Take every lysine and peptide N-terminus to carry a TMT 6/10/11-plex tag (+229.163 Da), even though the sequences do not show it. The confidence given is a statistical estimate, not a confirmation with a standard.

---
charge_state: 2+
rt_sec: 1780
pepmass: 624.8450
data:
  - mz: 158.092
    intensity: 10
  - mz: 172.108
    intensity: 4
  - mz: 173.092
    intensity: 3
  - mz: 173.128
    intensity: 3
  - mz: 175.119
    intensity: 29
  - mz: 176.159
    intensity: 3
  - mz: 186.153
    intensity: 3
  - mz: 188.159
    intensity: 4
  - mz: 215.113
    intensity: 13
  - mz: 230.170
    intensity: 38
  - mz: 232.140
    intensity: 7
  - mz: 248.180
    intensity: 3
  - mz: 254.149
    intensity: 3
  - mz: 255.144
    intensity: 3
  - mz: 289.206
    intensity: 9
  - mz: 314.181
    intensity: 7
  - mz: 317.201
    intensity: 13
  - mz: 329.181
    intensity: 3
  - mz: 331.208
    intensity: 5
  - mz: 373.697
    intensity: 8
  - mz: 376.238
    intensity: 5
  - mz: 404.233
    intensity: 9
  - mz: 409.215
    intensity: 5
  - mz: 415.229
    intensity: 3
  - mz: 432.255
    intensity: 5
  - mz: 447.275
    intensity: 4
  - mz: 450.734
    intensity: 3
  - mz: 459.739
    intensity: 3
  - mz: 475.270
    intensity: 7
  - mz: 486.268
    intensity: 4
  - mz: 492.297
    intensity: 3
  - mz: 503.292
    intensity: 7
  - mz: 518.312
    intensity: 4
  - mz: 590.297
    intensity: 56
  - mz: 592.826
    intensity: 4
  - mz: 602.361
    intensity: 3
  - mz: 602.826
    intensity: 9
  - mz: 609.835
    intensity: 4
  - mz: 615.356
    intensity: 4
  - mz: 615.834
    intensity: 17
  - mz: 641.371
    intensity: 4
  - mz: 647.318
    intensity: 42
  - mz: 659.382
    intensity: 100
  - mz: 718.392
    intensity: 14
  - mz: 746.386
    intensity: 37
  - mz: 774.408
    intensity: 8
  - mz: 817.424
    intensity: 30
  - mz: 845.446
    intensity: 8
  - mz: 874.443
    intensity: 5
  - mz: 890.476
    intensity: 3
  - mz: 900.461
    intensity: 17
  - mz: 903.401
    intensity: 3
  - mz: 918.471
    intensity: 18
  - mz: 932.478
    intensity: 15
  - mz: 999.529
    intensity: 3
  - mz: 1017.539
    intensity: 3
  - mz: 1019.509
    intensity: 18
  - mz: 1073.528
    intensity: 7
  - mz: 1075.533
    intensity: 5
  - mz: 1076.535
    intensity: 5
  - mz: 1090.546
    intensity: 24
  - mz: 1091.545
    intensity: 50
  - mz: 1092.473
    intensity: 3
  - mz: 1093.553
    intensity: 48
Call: SSADGVATVGR
Certainty: 90%
Other candidates: none in contention
PTMs: only the fixed ones
Formula: C48[13C]4H90N15[15N]O19
Calculated monoisotopic mass: 1247.6673 Da
Bonds covered: 10 of 10
Protein: Protein immune deficiency (imd, Q7K4Z4)
Precursor neutral mass: 1247.675 Da
Order not fixed by the main ion series: none
Marked peaks:
158.09,y1-NH3+
173.09,int AT
175.12,y1+
215.11,y2-NH3+
230.17,whole tag
232.14,y2+
289.21,a1+
314.18,y3-NH3+
317.20,b1+
329.18,int GVAT
331.21,y3+
376.24,a2+
404.23,b2+
415.23,y4-NH3+
432.26,y4+
447.28,a3+
475.27,b3+
486.27,y5-NH3+
503.29,y5+
590.30,b4+
602.36,y6+
615.83,p-H2O++
641.37,y7-H2O+
647.32,b5+
659.38,y7+
718.39,a6+
746.39,b6+
774.41,y8+
817.42,b7+
845.45,y9+
890.48,a8+
900.46,b8-H2O+
918.47,b8+
932.48,y10+
999.53,b9-H2O+
1017.54,b9+

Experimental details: Sample species: Drosophila melanogaster. Recorded for this sample: run type: fraction series; strain: w1118; material: thorax (skeletal muscle), male; mixed conditions: age 1 week and 8 weeks; fraction: 3. Digestion: trypsin. The spectra come from Orbitrap Fusion, and fragmentation was by HCD.